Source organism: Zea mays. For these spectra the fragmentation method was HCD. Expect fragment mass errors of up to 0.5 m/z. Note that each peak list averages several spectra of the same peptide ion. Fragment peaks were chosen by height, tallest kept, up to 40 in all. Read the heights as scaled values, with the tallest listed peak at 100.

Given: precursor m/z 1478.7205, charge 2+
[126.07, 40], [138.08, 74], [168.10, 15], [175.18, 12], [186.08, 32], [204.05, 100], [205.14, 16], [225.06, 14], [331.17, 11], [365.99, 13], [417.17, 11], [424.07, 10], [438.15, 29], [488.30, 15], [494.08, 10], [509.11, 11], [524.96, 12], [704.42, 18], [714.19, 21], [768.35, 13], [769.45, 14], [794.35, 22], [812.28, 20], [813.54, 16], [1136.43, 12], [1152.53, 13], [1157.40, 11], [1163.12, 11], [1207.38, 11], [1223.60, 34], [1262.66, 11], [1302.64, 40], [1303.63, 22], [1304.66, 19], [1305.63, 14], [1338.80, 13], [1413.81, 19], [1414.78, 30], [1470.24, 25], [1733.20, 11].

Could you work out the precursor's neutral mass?
Neutral mass: 2955.426 Da; formula: (m/z − 1.00728) × 2.

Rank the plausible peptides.
WNHSEGTPQVAYTFDAGPNAVLIAQNR (high, 99%)

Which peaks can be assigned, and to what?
{"175.18": "y1", "417.17": "y3", "488.30": "y4", "714.19": "y6", "813.54": "y7", "1152.53": "y11", "1223.60": "y12", "1338.80": "y13", "438.15": "b3", "524.96": "b4", "812.28": "b7", "1136.43": "b10", "1207.38": "b11", "794.35": "b7-18"}

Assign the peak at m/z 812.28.
Identity of m/z 812.28: b7 - the first 7 residues (WNHSEGT), charge 1+.

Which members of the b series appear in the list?
b3, b4, b7, b10 and b11.